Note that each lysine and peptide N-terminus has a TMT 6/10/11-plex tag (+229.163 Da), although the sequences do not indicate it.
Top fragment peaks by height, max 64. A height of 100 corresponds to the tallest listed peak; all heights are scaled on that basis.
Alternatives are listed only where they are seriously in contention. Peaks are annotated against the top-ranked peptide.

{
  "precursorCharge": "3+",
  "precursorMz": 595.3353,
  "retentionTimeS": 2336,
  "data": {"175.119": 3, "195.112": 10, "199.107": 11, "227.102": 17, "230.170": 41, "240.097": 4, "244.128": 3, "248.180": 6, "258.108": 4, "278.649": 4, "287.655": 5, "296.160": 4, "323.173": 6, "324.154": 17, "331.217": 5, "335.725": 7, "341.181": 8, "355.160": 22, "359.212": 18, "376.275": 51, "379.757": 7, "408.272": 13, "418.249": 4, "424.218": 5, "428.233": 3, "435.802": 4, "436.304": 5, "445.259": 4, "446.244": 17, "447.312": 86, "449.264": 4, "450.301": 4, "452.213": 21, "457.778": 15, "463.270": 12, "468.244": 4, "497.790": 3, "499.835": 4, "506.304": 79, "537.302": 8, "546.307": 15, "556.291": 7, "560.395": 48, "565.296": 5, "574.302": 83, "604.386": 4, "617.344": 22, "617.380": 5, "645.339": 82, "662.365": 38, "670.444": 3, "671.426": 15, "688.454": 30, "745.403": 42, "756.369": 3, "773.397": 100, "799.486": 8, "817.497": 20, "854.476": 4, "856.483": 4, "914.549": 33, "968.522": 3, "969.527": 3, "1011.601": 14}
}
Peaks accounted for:
195.112: PP internal
199.107: PE-CO internal
227.102: PE internal
230.170: whole tag
240.097: EQ-H2O internal
258.108: EQ internal
323.173: QPP internal
324.154: PPE internal
331.217: a_1
355.160: PEQ internal
359.212: b_1
376.275: y_1
418.249: a_2
428.233: b_2-H2O
446.244: b_2
447.312: y_2
449.264: y_6-NH3++
452.213: QPPE internal
457.778: y_6++
468.244: PEQL internal
497.790: y_7-NH3++
506.304: y_7++
546.307: a_3
556.291: b_3-H2O
560.395: y_3
565.296: PPEQL internal
574.302: b_3
617.344: a_4
645.339: b_4
670.444: y_4-H2O
671.426: y_4-NH3
688.454: y_4
745.403: a_5
756.369: b_5-NH3
773.397: b_5
799.486: y_5-H2O
817.497: y_5
914.549: y_6
1011.601: y_7
Ranking:
* ESQAQPPEQLAK (confidence 0.99)
Modifications: only the fixed ones; Monoisotopic mass: 1782.9882 Da; Share of listed intensity explained: 85%; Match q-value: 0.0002; Order taken from the database: none

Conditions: Biological source: Drosophila melanogaster. Sample details: run type: fraction series; strain: w1118; material: thorax (skeletal muscle), male; mixed conditions: age 1 week and 8 weeks; fraction: 2. The enzyme used for digestion was trypsin. How were the spectra acquired? On Orbitrap Fusion, using HCD.